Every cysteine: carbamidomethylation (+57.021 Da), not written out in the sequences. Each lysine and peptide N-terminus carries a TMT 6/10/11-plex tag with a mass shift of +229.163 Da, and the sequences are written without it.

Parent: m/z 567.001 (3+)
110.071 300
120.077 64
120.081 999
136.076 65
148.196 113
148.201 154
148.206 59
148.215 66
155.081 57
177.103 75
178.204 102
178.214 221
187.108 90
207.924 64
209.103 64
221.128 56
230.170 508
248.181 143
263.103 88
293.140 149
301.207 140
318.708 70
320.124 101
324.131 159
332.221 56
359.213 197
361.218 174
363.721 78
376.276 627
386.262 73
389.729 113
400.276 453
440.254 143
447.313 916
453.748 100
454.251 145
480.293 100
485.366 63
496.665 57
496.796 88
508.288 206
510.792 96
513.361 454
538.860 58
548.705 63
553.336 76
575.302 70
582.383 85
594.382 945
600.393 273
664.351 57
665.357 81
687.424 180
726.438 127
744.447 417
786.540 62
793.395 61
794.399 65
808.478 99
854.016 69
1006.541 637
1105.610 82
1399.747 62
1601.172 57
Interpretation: AVISSGFDVFAK
How sure: 99%
Calculated mass: 1697.9758 Da
Cleavages seen: 11 of 11
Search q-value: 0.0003
Peaks accounted for:
376.276 → y1
447.313 → y2
594.382 → y3
808.478 → y5
301.207 → b1
400.276 → b2
513.361 → b3
600.393 → b4
687.424 → b5
744.447 → b6
1006.541 → b8
1105.610 → b9
582.383 → b4-H2O
726.438 → b6-H2O
485.366 → a3
263.103 → FD internal
320.124 → GFD internal
120.081 → F immonium
230.170 → whole tag

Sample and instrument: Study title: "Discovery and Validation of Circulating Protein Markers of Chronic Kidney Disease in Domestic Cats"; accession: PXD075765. Sample source (organism): Felis catus. The study sought serum protein biomarkers for early detection of chronic kidney disease in domestic cats. Serum from cats with chronic kidney disease and healthy control cats was profiled by shotgun proteomics in two independent cohorts. Protease used: trypsin. MS/MS acquired on Orbitrap Fusion Lumos.